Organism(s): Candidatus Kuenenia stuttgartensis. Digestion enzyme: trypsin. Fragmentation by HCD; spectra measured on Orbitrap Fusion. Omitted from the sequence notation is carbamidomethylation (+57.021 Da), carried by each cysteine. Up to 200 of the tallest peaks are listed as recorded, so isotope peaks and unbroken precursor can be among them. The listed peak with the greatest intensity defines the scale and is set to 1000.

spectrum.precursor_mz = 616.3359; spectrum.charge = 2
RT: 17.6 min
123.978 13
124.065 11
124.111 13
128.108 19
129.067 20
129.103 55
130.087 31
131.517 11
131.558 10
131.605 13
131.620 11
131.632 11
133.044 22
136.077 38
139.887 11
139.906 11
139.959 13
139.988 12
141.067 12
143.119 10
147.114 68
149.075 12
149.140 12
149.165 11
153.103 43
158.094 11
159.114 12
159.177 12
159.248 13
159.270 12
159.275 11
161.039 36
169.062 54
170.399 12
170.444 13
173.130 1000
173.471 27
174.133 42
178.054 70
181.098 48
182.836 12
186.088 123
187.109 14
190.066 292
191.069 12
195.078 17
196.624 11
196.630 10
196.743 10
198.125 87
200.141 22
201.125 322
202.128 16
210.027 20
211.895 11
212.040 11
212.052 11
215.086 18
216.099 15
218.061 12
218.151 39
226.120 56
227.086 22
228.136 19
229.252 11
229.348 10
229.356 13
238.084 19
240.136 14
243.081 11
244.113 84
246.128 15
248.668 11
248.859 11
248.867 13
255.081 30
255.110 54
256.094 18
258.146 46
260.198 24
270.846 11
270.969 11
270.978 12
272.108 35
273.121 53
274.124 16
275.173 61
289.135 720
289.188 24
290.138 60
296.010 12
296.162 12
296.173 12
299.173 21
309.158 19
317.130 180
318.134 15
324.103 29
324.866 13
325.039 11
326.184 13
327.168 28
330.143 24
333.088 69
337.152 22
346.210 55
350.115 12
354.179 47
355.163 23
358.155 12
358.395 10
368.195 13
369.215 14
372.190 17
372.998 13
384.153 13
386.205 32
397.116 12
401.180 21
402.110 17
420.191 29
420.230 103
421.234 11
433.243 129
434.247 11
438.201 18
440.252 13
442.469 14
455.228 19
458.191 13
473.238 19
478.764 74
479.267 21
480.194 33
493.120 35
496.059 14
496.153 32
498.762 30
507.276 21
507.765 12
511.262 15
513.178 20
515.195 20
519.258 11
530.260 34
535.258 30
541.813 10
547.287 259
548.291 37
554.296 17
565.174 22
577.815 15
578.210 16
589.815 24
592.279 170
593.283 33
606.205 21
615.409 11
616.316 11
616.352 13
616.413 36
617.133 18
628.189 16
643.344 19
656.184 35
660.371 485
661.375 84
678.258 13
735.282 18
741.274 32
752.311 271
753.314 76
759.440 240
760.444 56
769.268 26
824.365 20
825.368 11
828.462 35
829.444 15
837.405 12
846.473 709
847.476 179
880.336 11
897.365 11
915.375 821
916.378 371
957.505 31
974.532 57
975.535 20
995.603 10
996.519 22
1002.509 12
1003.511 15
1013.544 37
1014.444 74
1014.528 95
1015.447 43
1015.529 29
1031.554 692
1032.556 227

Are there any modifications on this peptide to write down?
No, none.

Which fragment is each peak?
147.114 = y1; 218.151 = y2; 289.188 = y3; 346.210 = y4; 433.243 = y5; 547.287 = y6; 660.371 = y7; 759.440 = y8; 846.473 = y9; 974.532 = y10; 1031.554 = y11; 201.125 = b2; 258.146 = b3; 386.205 = b4; 473.238 = b5; 1014.528 = b11; 129.103 = y1-H2O; 130.087 = y1-NH3; 200.141 = y2-H2O; 530.260 = y6-NH3; 643.344 = y7-NH3; 828.462 = y9-H2O; 829.444 = y9-NH3; 957.505 = y10-NH3; 478.764 = y10-H2O^2; 1013.544 = y11-H2O; 507.276 = y11-H2O^2; 507.765 = y11-NH3^2; 240.136 = b3-H2O; 368.195 = b4-H2O; 455.228 = b5-H2O; 554.296 = b6-H2O; 996.519 = b11-H2O; 173.130 = a2; 129.067 = internal GA; 158.094 = internal GQ-CO; 159.114 = internal SV-CO; 186.088 = internal GQ; 187.109 = internal SV; 216.099 = internal QS; 228.136 = internal IN; 255.110 = internal GQS-H2O; 273.121 = internal GQS; 299.173 = internal IGQ; 330.143 = internal NSGA; 372.190 = internal GQSV; 174.133 = a2+i; 202.128 = b2+i; 274.124 = internal GQS+i; 434.247 = y5+i; 479.267 = y10-H2O^2+i; 548.291 = y6+i; 661.375 = y7+i; 760.444 = y8+i; 847.476 = y9+i; 975.535 = y10+i; 1015.529 = b11+i; 1032.556 = y11+i

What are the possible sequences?
SIGQSVINSGAAK
Confidence in the match: confident

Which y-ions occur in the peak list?
y1, y2, y3, y4, y5, y6, y7, y8, y9, y10 and y11.